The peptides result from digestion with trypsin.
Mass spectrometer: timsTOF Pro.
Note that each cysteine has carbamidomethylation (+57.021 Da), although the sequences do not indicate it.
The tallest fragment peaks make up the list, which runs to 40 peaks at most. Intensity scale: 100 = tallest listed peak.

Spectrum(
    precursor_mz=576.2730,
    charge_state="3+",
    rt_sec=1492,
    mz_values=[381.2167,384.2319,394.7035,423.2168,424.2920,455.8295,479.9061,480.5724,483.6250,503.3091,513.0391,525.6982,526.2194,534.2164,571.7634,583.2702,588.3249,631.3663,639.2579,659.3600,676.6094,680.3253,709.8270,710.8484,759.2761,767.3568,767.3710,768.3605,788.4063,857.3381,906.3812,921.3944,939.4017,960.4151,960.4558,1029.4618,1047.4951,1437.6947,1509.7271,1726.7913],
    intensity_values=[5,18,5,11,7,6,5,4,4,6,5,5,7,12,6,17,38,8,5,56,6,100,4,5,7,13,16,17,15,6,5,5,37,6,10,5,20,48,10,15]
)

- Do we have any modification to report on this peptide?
  No modifications to list.

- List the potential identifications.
  RVQFGAEGDSPSDFSK
ID confidence: 99%

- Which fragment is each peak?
  381.22: y3, 583.27: y5, 680.33: y6, 767.36: y7, 939.40: y9, 384.23: b3, 588.32: b5, 659.36: b6, 788.41: b7, 394.70: b7^2, 423.22: b8^2, 960.46: b9, 1047.50: b10, 921.39: y9-H2O, 526.22: y10-NH3^2, 1029.46: b10-H2O, 631.37: a6, 534.22: internal PSDFS